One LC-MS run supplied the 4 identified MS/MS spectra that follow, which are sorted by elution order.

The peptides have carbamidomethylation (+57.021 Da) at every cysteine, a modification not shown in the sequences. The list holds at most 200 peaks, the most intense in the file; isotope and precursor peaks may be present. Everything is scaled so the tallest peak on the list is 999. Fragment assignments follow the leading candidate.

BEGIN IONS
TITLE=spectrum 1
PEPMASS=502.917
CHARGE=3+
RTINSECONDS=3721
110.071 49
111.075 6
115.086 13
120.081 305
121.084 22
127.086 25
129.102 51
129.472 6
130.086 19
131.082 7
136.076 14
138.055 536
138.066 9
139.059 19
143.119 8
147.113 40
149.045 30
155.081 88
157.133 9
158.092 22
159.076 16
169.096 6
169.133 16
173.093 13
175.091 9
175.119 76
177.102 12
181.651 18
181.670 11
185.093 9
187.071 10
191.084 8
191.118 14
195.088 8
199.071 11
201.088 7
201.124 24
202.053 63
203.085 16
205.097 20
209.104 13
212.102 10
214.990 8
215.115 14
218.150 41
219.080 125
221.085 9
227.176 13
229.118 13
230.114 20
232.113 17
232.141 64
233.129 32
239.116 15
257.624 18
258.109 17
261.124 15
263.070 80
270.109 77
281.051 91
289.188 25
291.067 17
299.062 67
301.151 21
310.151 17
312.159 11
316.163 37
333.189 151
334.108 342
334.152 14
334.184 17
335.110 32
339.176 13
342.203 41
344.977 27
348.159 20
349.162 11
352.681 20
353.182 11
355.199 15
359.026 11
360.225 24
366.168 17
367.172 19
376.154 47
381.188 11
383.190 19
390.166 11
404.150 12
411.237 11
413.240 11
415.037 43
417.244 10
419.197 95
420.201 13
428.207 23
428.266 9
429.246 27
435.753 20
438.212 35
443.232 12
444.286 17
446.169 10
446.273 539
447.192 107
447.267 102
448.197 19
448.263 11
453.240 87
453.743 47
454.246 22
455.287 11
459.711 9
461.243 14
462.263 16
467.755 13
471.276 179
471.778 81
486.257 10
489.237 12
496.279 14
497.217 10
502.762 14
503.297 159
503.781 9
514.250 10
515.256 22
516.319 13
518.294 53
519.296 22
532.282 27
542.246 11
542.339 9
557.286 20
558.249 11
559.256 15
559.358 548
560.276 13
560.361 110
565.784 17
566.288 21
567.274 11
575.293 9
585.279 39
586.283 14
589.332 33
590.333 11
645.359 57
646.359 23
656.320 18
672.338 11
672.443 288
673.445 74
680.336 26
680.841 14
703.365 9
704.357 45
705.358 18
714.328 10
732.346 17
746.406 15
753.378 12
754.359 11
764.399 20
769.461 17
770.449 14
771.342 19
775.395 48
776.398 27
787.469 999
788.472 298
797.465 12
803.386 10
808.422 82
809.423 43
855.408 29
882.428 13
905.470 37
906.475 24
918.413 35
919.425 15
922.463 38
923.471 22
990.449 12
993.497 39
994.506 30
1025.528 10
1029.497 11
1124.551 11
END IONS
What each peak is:
mz,ion
147.11,y1
218.15,y2
289.19,y3
360.23,y4
518.29,y6
589.33,y7
704.36,y8
352.68,y8(2+)
775.40,y9
922.46,y10
993.50,y11
565.78,y12(2+)
680.34,y15(2+)
205.10,b2
257.62,b5(2+)
585.28,b6
732.35,b7
803.39,b8
918.41,b9
459.71,b9(2+)
129.10,y1-H2O
130.09,y1-NH3
201.12,y2-NH3
429.25,y5-H2O
567.27,b6-H2O
177.10,a2
557.29,a6
110.07,Imm-H
120.08,Imm-F
111.08,Imm-H M+1
121.08,Imm-F M+1
353.18,y8(2+) M+1
519.30,y6 M+1
566.29,y12(2+) M+1
586.28,b6 M+1
590.33,y7 M+1
680.84,y15(2+) M+1
705.36,y8 M+1
776.40,y9 M+1
923.47,y10 M+1
994.51,y11 M+1
Best candidate: FGATHAFADAASAAAK - 0.90
Explained intensity: 15%; Bonds covered: 13 of 15; From protein: Putative alcohol dehydrogenase D (adhD, P9WQB9)
Probably mixed in: AM(ox)DLILTGR (2+, m/z 503.27): y1 175.12, b2 219.08, y2 232.14, y3 333.19, b3 334.11, y4 446.27, b4 447.19, y5 559.36, b5 560.28, y6 672.44, y7 787.47

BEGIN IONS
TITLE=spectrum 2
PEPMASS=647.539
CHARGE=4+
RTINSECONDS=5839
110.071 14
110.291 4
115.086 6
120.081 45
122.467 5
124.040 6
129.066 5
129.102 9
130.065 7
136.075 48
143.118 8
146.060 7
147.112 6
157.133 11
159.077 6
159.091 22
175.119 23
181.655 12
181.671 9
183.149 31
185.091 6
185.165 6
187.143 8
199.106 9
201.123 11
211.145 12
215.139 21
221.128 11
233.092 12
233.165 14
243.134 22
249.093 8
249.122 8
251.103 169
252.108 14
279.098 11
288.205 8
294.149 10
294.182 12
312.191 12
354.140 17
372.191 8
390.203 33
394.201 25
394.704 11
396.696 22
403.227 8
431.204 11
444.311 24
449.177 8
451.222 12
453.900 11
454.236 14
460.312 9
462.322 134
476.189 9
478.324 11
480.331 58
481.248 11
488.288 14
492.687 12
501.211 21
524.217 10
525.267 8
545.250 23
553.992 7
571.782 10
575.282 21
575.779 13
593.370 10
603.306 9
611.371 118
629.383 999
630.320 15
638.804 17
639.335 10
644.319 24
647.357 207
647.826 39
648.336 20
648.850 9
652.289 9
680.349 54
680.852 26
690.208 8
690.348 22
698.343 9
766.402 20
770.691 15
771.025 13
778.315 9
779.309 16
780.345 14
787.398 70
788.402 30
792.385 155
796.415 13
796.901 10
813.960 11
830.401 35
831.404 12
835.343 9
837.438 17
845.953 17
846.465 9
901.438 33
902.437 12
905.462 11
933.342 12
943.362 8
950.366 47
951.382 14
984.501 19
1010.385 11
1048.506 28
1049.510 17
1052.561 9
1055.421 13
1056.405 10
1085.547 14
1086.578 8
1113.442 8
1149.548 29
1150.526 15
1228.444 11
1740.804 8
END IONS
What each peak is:
mz,ion
147.11,y1
294.15,y2
431.20,y3
545.25,y4
644.32,y5
830.40,y6
901.44,y7
451.22,y7(2+)
1048.51,y8
1149.55,y9
575.28,y9(2+)
680.35,y11(2+)
453.90,y11(3+)
279.10,b2
779.31,b6
1056.41,b8
1113.44,b9
1228.44,b10
129.10,y1-H2O
766.40,y6-CH4SO
837.44,y7-CH4SO
984.50,y8-CH4SO
1085.55,y9-CH4SO
835.34,b14-NH3(2+)
251.10,a2
294.18,int PLT-H2O
312.19,int PLT
354.14,int SEH
501.21,int SEHF
110.07,Imm-H
120.08,Imm-F
136.08,Imm-Y
159.09,Imm-W
252.11,a2 M+1
454.24,y11(3+) M+1
575.78,y9(2+) M+1
680.85,y11(2+) M+1
831.40,y6 M+1
902.44,y7 M+1
1049.51,y8 M+1
Best candidate: DYSEHFYNGDPLTFAWVNHM(ox)K - 0.99
Explained intensity: 25%; Bonds covered: 14 of 20; From protein: Conserved protein (Rv0455c, O53740)

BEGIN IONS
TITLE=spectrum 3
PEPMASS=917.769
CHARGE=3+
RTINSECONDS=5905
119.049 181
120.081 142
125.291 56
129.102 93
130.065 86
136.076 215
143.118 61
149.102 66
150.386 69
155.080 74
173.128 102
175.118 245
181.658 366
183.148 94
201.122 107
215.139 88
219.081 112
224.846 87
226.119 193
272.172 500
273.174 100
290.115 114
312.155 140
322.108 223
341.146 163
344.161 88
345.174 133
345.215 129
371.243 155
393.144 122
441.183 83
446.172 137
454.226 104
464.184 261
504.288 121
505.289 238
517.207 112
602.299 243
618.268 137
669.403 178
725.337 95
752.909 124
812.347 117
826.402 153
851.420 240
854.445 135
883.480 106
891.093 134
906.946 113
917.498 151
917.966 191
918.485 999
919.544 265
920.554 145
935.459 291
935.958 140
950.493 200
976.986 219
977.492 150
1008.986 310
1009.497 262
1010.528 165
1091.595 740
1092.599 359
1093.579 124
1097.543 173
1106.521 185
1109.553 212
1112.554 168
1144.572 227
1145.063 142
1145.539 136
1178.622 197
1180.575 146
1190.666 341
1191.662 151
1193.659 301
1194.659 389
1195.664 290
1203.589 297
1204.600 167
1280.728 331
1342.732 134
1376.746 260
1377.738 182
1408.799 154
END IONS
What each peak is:
mz,ion
175.12,y1
272.17,y2
371.24,y3
669.40,y6
919.54,y8
1091.60,y10
1190.67,y11
1376.75,y12
906.95,y16(2+)
935.46,y17(2+)
1008.99,y18(2+)
1144.57,y21(2+)
322.11,b3
393.14,b4
464.18,b5
976.99,y18-CH4SO(2+)
446.17,b5-H2O
517.21,b6-H2O
618.27,b7-H2O
290.12,int M(ox)AA
136.08,Imm-Y
273.17,y2 M+1
920.55,y8 M+1
935.96,y17(2+) M+1
977.49,y18-CH4SO(2+) M+1
1092.60,y10 M+1
1191.66,y11 M+1
Best candidate: SSM(ox)AAATVM(ox)GADSYWVGDHLNALVPR - 0.99
Explained intensity: 38%; Bonds covered: 14 of 25; From protein: Phthiodiolone/phenolphthiodiolone dimycocerosates ketoreductase (Rv2951c, P9WIB7)

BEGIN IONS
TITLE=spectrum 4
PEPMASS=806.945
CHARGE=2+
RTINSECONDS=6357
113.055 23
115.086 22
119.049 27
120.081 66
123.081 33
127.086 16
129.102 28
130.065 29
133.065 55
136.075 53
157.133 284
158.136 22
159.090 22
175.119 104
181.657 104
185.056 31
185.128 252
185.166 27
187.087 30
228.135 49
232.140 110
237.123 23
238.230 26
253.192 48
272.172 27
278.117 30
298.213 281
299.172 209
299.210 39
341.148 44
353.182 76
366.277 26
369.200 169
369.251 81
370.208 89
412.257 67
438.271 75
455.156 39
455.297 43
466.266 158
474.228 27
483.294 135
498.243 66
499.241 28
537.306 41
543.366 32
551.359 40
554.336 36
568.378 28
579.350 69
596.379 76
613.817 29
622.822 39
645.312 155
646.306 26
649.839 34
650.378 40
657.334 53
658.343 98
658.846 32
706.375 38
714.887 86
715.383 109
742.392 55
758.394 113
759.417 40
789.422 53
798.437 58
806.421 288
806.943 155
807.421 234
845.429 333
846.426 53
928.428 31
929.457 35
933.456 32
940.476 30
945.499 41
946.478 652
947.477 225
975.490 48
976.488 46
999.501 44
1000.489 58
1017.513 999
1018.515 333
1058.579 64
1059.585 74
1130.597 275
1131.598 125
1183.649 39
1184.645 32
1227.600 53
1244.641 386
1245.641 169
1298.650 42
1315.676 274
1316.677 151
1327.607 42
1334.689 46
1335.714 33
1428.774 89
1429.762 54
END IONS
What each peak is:
mz,ion
175.12,y1
232.14,y2
369.20,y3
498.24,y4
645.31,y5
758.39,y6
845.43,y7
946.48,y8
1017.51,y9
1130.60,y10
1244.64,y11
622.82,y11(2+)
1315.68,y12
658.34,y12(2+)
1428.77,y13
714.89,y13(2+)
185.13,b2
298.21,b3
369.25,b4
483.29,b5
596.38,b6
929.46,y8-NH3
999.50,y9-H2O
1000.49,y9-NH3
613.82,y11-H2O(2+)
1298.65,y12-NH3
706.38,y13-NH3(2+)
466.27,b5-NH3
579.35,b6-NH3
157.13,a2
455.30,a5
798.44,precursor-NH3(2+)
806.94,precursor(2+)
228.14,int NL
299.17,int LAN
370.21,int ANLA
412.26,int ILAN
120.08,Imm-F
158.14,a2 M+1
658.85,y12(2+) M+1
715.38,y13(2+) M+1
846.43,y7 M+1
947.48,y8 M+1
1018.52,y9 M+1
1131.60,y10 M+1
1245.64,y11 M+1
1316.68,y12 M+1
Best candidate: AILANLATSLFEHGR - 0.99
Explained intensity: 74%; Bonds covered: 13 of 14; From protein: Large ribosomal subunit protein bL17 (rplQ, P9WHD3)

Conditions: Organism: Mycobacterium tuberculosis H37Rv. Cleavage enzyme: trypsin. The peptides were measured on Orbitrap Eclipse.